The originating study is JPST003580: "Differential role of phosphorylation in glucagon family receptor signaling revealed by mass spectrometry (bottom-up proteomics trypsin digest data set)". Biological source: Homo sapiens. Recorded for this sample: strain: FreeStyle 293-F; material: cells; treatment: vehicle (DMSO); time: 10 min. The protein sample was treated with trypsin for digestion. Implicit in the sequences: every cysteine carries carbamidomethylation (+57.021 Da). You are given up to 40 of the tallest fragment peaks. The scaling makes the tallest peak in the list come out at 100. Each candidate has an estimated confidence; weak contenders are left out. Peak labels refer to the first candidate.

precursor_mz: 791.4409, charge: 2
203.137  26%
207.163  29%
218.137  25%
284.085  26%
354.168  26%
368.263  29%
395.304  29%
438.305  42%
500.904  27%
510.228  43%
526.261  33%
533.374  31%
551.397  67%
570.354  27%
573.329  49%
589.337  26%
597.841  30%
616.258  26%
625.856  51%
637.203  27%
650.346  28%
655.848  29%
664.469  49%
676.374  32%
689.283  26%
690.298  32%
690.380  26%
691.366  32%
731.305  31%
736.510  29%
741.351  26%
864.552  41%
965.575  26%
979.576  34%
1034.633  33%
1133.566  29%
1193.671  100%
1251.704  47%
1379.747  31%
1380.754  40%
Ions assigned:
- y2+ +AL, 203.14
- b4+, 438.31
- b5+ +I, 551.40
- b6+ +I, 664.47
- b7++ +A, 368.26
- b8+ +E, 864.55
- b9+ +D, 979.58
- b11+ +VD, 1193.67
- b12++ +G, 625.86
- b13+ +E, 1379.75
- b13++, 690.38
- b5-H2O+, 533.37
- b13+ 13C, 1380.75
Candidate peptides:
1. KPLVIIAEDVDGEAL: confident, 99%
Matched intensity: 41% | Bonds covered: 9 of 14 | Protein: 60 kDa heat shock protein, mitochondrial (HSPD1, P10809) | Residues: 269-283 | Protein's organism: Homo sapiens | Measured neutral mass: 1580.867 Da | Order taken from the database: K1-V4, V10-D11, A14-L15